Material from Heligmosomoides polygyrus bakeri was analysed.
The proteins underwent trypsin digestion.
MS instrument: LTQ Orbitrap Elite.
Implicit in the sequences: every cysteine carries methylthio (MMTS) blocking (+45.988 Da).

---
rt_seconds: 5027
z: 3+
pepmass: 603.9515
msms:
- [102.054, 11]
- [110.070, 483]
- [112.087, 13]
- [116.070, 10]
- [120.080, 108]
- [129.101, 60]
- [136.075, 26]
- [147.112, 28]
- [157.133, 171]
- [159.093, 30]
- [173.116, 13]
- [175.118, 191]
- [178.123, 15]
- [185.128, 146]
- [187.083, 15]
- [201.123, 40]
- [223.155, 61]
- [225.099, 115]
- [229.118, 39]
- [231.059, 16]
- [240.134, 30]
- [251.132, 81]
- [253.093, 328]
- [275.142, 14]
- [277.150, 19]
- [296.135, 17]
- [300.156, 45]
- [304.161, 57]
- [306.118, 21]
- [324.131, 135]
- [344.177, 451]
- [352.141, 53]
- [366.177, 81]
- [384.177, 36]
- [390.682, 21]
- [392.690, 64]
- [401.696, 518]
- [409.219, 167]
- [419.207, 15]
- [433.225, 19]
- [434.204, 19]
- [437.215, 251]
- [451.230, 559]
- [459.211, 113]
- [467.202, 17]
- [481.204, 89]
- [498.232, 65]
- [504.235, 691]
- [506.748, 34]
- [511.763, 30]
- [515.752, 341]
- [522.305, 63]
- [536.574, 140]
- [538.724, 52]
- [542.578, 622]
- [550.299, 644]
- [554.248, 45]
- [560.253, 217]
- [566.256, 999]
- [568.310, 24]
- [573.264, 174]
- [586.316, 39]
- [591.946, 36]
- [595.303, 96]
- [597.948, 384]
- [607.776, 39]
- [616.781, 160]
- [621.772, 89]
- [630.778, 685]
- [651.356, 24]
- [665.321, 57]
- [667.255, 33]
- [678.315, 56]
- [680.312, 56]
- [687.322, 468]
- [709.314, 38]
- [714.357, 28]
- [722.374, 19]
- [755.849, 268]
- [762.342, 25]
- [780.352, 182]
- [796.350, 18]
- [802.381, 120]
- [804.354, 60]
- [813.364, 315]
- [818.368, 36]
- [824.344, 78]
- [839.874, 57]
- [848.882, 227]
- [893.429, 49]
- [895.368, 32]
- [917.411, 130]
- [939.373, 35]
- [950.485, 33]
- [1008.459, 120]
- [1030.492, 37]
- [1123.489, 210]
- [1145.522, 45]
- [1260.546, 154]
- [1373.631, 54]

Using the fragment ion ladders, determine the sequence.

The neutral mass calculated from the precursor m/z 603.9515 and charge 3+ is 1808.833 Da.

y series, read from the C-terminus, starting from water plus a proton (19.018):
y1 175.118: +156.100 = R
y2 304.161: +129.043 = E
y3 451.230: +147.069 = F
y? 802.381: +351.151 = a gap, not read here
y? 917.411: +115.030 = D
y? 1030.492: +113.081 = L/I
y? 1145.522: +115.030 = D
y? 1373.631: +228.109 = perhaps D + L/I, or E + V, or M + P (order unknown)
From: last y ion; to: whole peptide (MH+); difference: 436.21 = a gap, not read here

b series, read from the N-terminus, starting from a proton (1.007):
b2 185.128: +184.121 = perhaps A + L/I (order unknown)
b3 300.156: +115.028 = D
b4 437.215: +137.059 = H
b5 550.299: +113.084 = L/I
b6 665.321: +115.022 = D
b7 780.352: +115.031 = D
b8 893.429: +113.077 = L/I
b9 1008.459: +115.030 = D
b10 1123.489: +115.030 = D
b11 1260.546: +137.057 = H

The complement of y 451.230 lies 99.07 from b 1260.546: V

So far the sequence reads <184.121>DHLDDLDDHVFER, with masses in place of the unread parts. Each L may be isoleucine.

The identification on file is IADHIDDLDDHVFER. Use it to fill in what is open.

- IA: calculated 184.121, observed 184.121
Peptide mass: 1808.833 Da (calculated).

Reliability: secure, 99%
Matched peaks: 102.054 is imm. E, 110.070 is imm. H, 112.087 is imm. R-17, 120.080 is imm. F, 157.133 is a2, 175.118 is y1, 185.128 is b2, 201.123 is int(ID-28), 225.099 is int(DH-28), 229.118 is int(ID), 231.059 is int(DD), 253.093 is int(DH), 300.156 is b3, 304.161 is y2, 324.131 is int(ADH), 366.177 is int(DHI), 390.682 is b7(2+), 392.690 is y6-18(2+), 401.696 is y6(2+), 409.219 is a4, 419.207 is b4-18, 434.204 is y3-17, 437.215 is b4, 451.230 is y3, 459.211 is y7(2+), 481.204 is int(DHID), 504.235 is y12(3+), 506.748 is y8-18(2+), 515.752 is y8(2+), 522.305 is a5, 542.578 is y13(3+), 550.299 is b5, 566.256 is y14(3+), 573.264 is y9(2+), 597.948 is parent-18(3+), 621.772 is b11-18(2+), 630.778 is b11(2+), 665.321 is b6, 678.315 is y11-18(2+), 680.312 is b12(2+), 687.322 is y11(2+), 755.849 is y12(2+), 762.342 is b7-18, 780.352 is b7, 802.381 is y6, 804.354 is y13-18(2+), 813.364 is y13(2+), 818.368 is b14(2+), 839.874 is y14-18(2+), 848.882 is y14(2+), 893.429 is b8, 917.411 is y7, 1008.459 is b9, 1030.492 is y8, 1123.489 is b10, 1145.522 is y9, 1260.546 is b11, 1373.631 is y11